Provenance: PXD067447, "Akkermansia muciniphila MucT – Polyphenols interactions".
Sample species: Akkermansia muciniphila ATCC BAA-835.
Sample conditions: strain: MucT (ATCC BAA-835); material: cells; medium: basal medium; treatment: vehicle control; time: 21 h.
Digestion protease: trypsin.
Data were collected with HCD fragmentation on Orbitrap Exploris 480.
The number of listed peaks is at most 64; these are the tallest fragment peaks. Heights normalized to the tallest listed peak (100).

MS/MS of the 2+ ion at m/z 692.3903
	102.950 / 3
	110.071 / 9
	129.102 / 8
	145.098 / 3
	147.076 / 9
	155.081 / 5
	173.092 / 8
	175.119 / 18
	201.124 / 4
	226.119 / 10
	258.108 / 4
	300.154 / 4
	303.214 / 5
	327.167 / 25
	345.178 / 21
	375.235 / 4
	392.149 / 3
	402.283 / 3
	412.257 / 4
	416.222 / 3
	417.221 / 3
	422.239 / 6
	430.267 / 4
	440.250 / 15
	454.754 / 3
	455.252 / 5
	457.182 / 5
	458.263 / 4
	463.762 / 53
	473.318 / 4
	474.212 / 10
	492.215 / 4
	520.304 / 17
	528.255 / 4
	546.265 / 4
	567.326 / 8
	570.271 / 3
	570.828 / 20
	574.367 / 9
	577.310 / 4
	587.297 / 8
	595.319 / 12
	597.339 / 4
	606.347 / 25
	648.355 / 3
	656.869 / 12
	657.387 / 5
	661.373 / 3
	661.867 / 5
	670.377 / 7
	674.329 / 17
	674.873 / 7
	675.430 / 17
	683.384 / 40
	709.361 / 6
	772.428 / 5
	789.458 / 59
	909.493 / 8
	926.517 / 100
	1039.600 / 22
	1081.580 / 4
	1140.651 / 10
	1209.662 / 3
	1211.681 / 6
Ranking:
  ATATIHNTTAVKR - almost certain, 99%
Modifications: none | Chemical formula: C58H102N20O19 | Calculated monoisotopic mass: 1382.7630 Da | Precursor mass error: +2.2 ppm | Cleavages seen: 12 of 12 | Specificity: one end was not made by the enzyme
Peak annotations: 926.517 = y8, 789.458 = y7, 463.762 = y8++, 683.384 = parent-H2O++, 606.347 = y11++, 327.167 = b4-H2O, 1039.600 = y9, 345.178 = b4, 570.828 = y10++, 175.119 = y1, 520.304 = y9++, 440.250 = b5-H2O, 656.869 = y12++, 595.319 = b6, 226.119 = b3-H2O, 1140.651 = y10, 110.071 = H immonium, 574.367 = y5, 567.326 = a6, 173.092 = b2, 909.493 = y8-NH3, 1211.681 = y11, 709.361 = b7, 455.252 = y8-NH3++, 303.214 = y2, 155.081 = b2-H2O, 772.428 = y7-NH3, 597.339 = y11-H2O++, 458.263 = b5, 473.318 = y4, 430.267 = a5, 577.310 = b6-H2O, 648.355 = y12-NH3++, 1209.662 = b12, 145.098 = a2, 454.754 = y8-H2O++, 402.283 = y3